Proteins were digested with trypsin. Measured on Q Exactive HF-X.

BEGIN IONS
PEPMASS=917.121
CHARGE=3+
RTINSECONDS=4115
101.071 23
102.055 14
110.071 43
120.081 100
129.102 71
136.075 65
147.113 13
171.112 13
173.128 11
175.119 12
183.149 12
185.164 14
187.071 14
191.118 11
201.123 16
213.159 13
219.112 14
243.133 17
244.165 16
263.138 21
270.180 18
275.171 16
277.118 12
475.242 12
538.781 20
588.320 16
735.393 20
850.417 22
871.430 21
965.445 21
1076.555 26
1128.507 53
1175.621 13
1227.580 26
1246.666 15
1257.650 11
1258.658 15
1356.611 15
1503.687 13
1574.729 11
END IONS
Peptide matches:
1. LELVHQGPMAVAFEVYDDFLHYR (near certain, 99%)
Calculated monoisotopic mass: 2748.3370 Da
Explained intensity: 74%
Bonds covered: 13 of 22
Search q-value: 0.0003
Neutral mass: 2748.341 Da
Identified fragments:
101.071: imm. Q
102.055: imm. E
110.071: imm. H
120.081: imm. F
136.075: imm. Y
171.112: int AV
175.119: y1
185.164: int LV-CO
191.118: int AF-CO
213.159: int LV
219.112: int AF
243.133: b2
263.138: int VY
277.118: int FE
475.242: y3
538.781: b10++
588.320: y4
735.393: y5
850.417: y6
965.445: y7
1076.555: b10
1128.507: y8
1175.621: b11
1227.580: y9
1246.666: b12
1356.611: y10
1503.687: y11
1574.729: y12